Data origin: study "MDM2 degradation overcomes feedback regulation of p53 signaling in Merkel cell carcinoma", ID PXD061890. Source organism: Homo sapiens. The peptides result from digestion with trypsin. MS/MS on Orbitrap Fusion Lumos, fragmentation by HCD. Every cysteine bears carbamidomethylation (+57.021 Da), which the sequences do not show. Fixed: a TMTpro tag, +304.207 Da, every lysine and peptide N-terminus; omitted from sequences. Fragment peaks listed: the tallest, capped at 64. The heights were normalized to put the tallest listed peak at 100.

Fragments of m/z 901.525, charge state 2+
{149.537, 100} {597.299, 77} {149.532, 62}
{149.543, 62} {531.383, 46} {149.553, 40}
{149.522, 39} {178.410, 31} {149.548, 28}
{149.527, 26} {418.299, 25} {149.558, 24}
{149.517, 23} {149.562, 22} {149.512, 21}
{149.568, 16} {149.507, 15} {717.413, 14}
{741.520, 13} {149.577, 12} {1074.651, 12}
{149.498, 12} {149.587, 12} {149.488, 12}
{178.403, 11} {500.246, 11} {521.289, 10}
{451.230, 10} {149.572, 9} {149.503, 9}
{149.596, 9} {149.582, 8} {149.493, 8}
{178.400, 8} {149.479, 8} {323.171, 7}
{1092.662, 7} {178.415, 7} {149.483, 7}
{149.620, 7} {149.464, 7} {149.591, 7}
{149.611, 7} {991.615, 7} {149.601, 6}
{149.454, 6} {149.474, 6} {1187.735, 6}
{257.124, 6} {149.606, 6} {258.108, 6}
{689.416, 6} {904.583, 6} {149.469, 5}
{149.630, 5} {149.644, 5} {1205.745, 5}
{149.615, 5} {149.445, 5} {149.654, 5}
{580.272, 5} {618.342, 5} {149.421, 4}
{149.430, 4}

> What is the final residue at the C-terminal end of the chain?
Q, glutamine.

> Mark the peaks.
597.299 is y5, 531.383 is b2, 418.299 is b1, 741.520 is b4, 1074.651 is b7-H2O, 500.246 is y4, 451.230 is int PPQQ, 323.171 is int PPQ, 1092.662 is b7, 991.615 is b6, 1187.735 is b8-H2O, 257.124 is y2-H2O, 258.108 is y2-NH3, 904.583 is b5, 1205.745 is b8, 580.272 is y5-NH3

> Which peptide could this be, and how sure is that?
{"IIPLYSTLPPQQQ": 0.99}

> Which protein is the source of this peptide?
ATP-dependent RNA helicase DHX15 (DHX15, O43143), residues 385 to 397.

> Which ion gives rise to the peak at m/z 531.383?
m/z 531.383 is due to b2, that is, the first 2 residues (II), charge 1+.

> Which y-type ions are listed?
y4 and y5.